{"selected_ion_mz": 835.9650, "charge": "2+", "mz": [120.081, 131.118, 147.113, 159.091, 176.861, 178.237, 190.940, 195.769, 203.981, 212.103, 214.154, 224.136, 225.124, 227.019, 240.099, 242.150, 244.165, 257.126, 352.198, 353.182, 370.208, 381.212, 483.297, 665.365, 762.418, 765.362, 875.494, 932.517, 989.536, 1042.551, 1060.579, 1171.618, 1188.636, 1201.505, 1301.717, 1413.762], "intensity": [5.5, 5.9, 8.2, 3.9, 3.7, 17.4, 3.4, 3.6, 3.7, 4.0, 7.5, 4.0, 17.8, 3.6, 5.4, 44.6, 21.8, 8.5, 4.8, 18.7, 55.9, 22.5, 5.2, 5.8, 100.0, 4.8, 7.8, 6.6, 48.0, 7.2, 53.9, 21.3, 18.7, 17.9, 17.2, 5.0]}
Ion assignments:
120.081 imm. F
147.113 y1
212.103 PN internal
214.154 a2
224.136 b2-H2O
225.124 b2-NH3
242.150 b2
257.126 QQ internal
352.198 b3-H2O
353.182 b3-NH3
370.208 b3
381.212 y3
483.297 b4
665.365 y6
762.418 y7
875.494 y8
932.517 y9
989.536 y10
1042.551 y11-H2O
1060.579 y11
1171.618 y12-NH3
1188.636 y12
1301.717 y13
Peptide call: LQQIQAGGLPNGLSFK (99%)
Modified residues: none | Molecular formula: C75H123N21O22 | Calculated monoisotopic mass: 1669.9152 Da | Precursor mass error: +0.2 ppm | Cleavages seen: 11 of 15 | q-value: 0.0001 | Species: Trichoplusia ni | Observed mass: 1669.915 Da

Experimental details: The study's record names Spodoptera frugiperda and Trichoplusia ni. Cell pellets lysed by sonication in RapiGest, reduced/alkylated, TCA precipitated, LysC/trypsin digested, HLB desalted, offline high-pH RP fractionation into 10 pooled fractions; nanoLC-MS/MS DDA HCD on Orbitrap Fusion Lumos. Recorded for this sample: strain: High Five; material: cells; extract: tryptic peptides, high pH reversed-phase prefractionated; method: MaxQuant Andromeda peak list, HCD FTMS. Protease: trypsin. Fragment peaks have been charge-reduced to 1+ wherever their charge could be determined.